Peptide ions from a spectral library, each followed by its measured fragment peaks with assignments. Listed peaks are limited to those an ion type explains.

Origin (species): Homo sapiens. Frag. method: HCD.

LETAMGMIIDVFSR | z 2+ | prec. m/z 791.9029
104.0534	7	imm. M
145.0973	5	int TA-CO
173.0922	9	int TA
175.1190	5	y1
215.1392	27	a2
243.1341	41	b2
262.1512	5	y2
284.1242	5	int ETA-H2O
302.1346	6	int ETA
304.1327	4	int TAM
320.1094	3	int MGM
326.1711	16	b3-H2O
344.1816	18	b3
361.1542	3	int TAMG
397.2084	17	b4-H2O
409.2197	11	y3
415.2178	9	b4
508.2880	27	y4
528.2490	3	b5-H2O
585.2700	4	b6-H2O
603.2812	3	b6
623.3151	22	y5
716.3085	3	b7-H2O
734.3204	3	b7
736.3984	41	y6
849.4825	40	y7
980.5233	22	y8
1037.5446	100	y9
1168.5851	48	y10
1239.6232	20	y11
1340.6714	24	y12
Chance of being right: 0.99

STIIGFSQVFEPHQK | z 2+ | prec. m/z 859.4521
120.0823	16	imm. F
171.0776	6	b2-H2O
189.0885	15	b2
216.0998	11	int SQ
235.1202	15	int PH
258.1465	5	y2-NH3
275.1736	16	y2
284.1627	93	b3-H2O
302.1727	43	b3
363.1779	10	int PHQ
412.2328	12	y3
415.2578	9	b4
472.2779	8	b5
509.2875	100	y4
620.3245	6	y5-H2O
638.3299	15	y5
785.4007	32	y6
884.4695	15	y7
1099.5602	46	y9
1246.6355	21	y10
1303.6567	69	y11
1416.7361	18	y12
Chance of being right: 0.99